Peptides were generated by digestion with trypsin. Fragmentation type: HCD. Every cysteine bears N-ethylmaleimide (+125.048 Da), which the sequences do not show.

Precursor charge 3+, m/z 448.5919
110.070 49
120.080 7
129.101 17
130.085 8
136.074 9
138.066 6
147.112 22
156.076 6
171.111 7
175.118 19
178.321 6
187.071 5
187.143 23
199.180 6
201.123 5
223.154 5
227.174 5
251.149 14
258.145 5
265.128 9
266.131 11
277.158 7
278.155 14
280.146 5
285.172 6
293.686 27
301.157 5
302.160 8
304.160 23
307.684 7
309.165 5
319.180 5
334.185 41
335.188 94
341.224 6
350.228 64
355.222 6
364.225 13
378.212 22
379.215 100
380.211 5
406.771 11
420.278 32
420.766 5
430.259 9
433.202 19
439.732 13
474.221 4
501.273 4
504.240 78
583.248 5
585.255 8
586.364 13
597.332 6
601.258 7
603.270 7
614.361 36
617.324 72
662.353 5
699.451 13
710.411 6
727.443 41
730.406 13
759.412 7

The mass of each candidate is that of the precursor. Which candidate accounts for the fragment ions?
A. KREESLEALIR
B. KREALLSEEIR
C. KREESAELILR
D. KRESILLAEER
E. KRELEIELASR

D, which is KRESILLAEER.

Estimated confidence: very high
What each peak is: 504.240 is y4+, 617.324 is y5+, 727.443 is b6+, 614.361 is b5+, 304.160 is y2+, 175.118 is y1+, 433.202 is y3+, 364.225 is b6++, 730.406 is y6+, 586.364 is a5+, 699.451 is a6+, 307.684 is b5++, 710.411 is b6-NH3+, 597.332 is b5-NH3+, 355.222 is b6-H2O++, 420.766 is b7++, 309.165 is y5++, 501.273 is b4+